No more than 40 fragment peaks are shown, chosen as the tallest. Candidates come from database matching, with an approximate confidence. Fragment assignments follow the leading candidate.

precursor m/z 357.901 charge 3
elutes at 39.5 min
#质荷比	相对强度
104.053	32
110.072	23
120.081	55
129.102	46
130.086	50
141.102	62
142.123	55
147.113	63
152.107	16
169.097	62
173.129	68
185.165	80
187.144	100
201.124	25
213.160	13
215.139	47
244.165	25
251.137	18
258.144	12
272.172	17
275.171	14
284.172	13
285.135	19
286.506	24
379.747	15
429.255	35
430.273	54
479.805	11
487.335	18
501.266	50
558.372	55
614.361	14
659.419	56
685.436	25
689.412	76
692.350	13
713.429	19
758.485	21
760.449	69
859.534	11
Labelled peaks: 147.113 -> y(1) +K, 152.107 -> y(3)^2 +GV, 659.419 -> y(6) +IRS, 758.485 -> y(7) +V, 379.747 -> y(7)^2, 859.534 -> y(8) +T, 430.273 -> y(8)^2, 479.805 -> y(9)^2 +V, 213.160 -> b(2) +LV, 129.102 -> y(1)-18, 130.086 -> y(1)-17, 185.165 -> a(2)
Candidate peptides:
  LVTVIRSGVK [99%]
PTMs: none
Monoisotopic mass: 1070.6812 Da
Intensity explained: 29%
Bonds covered: 6 of 9
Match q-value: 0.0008
From protein: Serine/threonine-protein kinase DCLK2 (Dclk2, Q6PGN3)
Protein's organism: Mus musculus
Observed mass: 1070.681 Da
Residues whose order the peaks leave open: I5-S7, G8-V9

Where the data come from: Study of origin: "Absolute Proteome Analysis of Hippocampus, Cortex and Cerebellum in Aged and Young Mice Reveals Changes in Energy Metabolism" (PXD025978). The sample was prepared from Mus musculus. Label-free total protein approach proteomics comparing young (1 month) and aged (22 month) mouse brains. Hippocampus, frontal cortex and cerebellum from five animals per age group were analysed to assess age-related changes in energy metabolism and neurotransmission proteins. The proteins underwent trypsin digestion. Data were collected with HCD fragmentation on Q Exactive HF.